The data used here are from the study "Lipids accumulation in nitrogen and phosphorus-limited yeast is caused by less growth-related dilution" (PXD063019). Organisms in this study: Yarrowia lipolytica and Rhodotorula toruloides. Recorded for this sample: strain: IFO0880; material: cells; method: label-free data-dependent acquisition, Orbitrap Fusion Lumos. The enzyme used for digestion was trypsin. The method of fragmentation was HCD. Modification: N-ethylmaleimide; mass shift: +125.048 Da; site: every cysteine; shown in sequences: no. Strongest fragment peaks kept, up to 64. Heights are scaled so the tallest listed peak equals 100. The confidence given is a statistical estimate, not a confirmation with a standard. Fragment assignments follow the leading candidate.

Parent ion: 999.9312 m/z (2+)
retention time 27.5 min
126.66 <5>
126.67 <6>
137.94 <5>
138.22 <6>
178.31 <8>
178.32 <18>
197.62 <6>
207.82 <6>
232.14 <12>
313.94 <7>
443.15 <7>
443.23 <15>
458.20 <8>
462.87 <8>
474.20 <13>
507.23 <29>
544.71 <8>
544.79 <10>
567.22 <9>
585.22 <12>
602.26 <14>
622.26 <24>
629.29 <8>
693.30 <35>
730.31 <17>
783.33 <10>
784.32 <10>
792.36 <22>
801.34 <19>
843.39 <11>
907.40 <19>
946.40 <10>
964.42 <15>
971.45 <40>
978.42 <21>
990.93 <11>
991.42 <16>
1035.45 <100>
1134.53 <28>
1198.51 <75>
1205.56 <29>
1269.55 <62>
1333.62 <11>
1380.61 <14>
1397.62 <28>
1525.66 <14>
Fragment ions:
  1035.45 y10
  1198.51 y11
  1269.55 y12
  971.45 y10-CH4SO
  693.30 y6
  1205.56 y12-CH4SO
  507.23 y4
  1397.62 y13
  622.26 y5
  792.36 y7
  978.42 y9
  907.40 y8
  801.34 b9
  730.31 b8
  991.42 parent-NH3(2+)
  964.42 b10
  443.23 y4-CH4SO
  1525.66 y14
  602.26 b7
  1380.61 y13-NH3
  474.20 b6
  585.22 b7-NH3
  232.14 y2
  843.39 y8-CH4SO
  990.93 parent-H2O(2+)
  946.40 b10-H2O
  783.33 b9-H2O
  784.32 b9-NH3
Candidate peptides:
1) GSSGGQQQAYGADVADQM[+15.9949]GR - 0.99
Elemental formula: C78H123N27O33S | Theoretical neutral mass: 1997.8497 Da | Share of listed intensity explained: 81% | Bonds covered: 12 of 19 | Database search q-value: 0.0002 | Protein: BY PROTMAP: gi|472586391|gb|EMS23919.1| bud emergence protein 1 [Rhodosporidium toruloides NP11] gi|647397521|emb|CDR40593.1| RHTO0S05e05248g1_1 [Rhodosporidium toruloides] (FGENESH: predicted gene_6.327, A0A0K3CCR1) | Taxon: Rhodotorula toruloides